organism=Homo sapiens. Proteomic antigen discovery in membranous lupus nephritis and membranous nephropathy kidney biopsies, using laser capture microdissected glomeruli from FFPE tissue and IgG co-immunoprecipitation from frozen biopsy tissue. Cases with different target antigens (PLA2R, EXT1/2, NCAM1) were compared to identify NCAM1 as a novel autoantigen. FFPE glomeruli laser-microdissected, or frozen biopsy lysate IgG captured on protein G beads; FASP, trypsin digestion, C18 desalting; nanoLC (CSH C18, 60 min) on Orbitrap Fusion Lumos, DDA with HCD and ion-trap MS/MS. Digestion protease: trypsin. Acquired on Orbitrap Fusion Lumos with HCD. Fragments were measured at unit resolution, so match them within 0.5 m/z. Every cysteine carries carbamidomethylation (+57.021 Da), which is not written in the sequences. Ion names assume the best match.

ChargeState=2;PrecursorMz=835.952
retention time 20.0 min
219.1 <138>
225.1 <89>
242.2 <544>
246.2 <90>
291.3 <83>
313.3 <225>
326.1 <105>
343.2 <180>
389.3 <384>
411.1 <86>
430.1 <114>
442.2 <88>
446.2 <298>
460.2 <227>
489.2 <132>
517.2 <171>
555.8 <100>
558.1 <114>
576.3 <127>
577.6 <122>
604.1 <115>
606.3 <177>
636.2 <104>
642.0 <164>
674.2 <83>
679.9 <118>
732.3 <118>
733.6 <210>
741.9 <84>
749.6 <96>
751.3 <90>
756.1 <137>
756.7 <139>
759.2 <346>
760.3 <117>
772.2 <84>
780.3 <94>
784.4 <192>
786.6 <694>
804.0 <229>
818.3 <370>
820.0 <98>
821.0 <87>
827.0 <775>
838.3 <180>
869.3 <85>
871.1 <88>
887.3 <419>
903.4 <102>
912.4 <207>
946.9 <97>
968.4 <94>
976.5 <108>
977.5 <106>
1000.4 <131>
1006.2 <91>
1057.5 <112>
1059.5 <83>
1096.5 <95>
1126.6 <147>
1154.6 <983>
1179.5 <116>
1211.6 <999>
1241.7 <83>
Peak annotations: [(246.2, "y2 +AR"), (343.2, "y3 +P"), (430.1, "y4 +S"), (558.1, "y6 +AG"), (759.2, "y9 +GGS"), (887.3, "y10 +Q"), (1000.4, "y11 +L"), (1057.5, "y12 +G"), (1154.6, "y13 +P"), (1211.6, "y14 +G"), (606.3, "y14++"), (679.9, "y15++ +F"), (786.6, "y17++ +K[Methyl]A"), (242.2, "b2 +VK[Methyl]"), (313.3, "b3 +A"), (460.2, "b4 +F"), (517.2, "b5 +G"), (784.4, "b8 +PGL"), (912.4, "b9 +Q"), (1241.7, "b14"), (326.1, "y3-NH3"), (869.3, "y10-H2O"), (225.1, "b2-NH3"), (442.2, "b4-H2O"), (1096.5, "b12-NH3"), (489.2, "a5"), (827.0, "precursor-H2O++"), (760.3, "y9 13C")]
Plausible peptides:
- VK[Methyl]AFGPGLQGGSAGSPAR | high, 90%
PTMs: methylation on K2; Protein: Filamin-A (FLNA, P21333); Taxon: Homo sapiens; Precursor neutral mass: 1669.889 Da